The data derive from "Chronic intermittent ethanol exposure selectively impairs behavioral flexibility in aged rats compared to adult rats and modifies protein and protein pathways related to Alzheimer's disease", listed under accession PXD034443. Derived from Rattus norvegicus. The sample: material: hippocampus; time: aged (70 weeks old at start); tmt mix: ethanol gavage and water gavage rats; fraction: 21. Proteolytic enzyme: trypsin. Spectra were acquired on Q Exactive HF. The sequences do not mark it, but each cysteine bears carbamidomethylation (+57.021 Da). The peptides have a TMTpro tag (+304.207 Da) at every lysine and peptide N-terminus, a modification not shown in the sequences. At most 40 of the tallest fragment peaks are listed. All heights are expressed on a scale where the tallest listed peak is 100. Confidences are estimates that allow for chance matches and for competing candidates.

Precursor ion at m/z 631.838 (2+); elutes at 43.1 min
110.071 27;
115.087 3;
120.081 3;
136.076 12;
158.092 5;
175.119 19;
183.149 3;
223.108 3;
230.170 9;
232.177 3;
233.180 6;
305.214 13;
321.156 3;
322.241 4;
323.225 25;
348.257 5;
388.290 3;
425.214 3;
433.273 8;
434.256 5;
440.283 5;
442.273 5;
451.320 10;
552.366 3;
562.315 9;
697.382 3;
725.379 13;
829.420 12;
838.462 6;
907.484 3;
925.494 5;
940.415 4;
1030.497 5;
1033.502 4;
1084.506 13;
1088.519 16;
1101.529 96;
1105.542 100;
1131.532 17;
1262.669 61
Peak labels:
Imm-Y: 136.076
y(1)-NH3: 158.092
y(1): 175.119
whole tag: 305.214
y(2)-NH3: 321.156
y(3): 425.214
b(1): 434.256
b(2): 562.315
a(3): 697.382
b(3): 725.379
y(6): 829.420
b(4): 838.462
b(5)-H2O: 907.484
b(5): 925.494
precursor: 1262.669
Candidate: EQYLSYR (prob. 99%)
Modified residues: only the fixed ones; Elemental formula: C51[13C]7H88N12[15N]2O17; Calculated monoisotopic mass: 1261.6627 Da; Matched intensity: 31%